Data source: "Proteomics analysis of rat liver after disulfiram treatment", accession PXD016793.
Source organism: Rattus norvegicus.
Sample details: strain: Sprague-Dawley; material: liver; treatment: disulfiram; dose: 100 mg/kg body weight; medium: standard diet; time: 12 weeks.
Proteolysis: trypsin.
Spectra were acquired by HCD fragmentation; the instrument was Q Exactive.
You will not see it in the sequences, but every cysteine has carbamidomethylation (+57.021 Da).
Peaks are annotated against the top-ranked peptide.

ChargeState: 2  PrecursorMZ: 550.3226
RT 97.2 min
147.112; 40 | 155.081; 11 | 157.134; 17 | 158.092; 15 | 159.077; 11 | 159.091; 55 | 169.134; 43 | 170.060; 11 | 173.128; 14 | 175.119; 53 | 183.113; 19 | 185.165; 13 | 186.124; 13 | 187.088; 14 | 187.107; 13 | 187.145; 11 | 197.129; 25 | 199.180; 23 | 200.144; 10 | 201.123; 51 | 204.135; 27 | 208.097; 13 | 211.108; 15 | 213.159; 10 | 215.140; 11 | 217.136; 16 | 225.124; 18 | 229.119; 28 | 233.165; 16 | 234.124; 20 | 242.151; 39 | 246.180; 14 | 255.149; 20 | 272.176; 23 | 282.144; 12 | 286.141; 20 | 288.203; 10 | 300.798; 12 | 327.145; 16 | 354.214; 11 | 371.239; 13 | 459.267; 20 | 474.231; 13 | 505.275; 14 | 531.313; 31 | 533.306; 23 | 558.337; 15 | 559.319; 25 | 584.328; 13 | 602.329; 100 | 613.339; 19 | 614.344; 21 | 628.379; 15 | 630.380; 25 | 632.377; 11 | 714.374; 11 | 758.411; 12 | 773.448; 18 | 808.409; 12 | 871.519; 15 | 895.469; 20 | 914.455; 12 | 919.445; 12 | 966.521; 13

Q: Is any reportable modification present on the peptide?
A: No, none.

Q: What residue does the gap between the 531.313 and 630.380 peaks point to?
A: Taking the difference yields 99.067, in agreement with valine (V), residue mass 99.068.

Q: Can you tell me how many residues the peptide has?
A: Peptide length = 11 residues.

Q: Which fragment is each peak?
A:
- y1, 147.11
- y2, 204.14
- y5, 531.31
- y6, 630.38
- y9, 871.52
- b2, 229.12
- y2-H2O, 186.12
- y2-NH3, 187.11
- b2-H2O, 211.11
- b3-H2O, 282.14
- a2, 201.12

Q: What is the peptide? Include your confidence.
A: EVAGIVLDVGK, probability 98%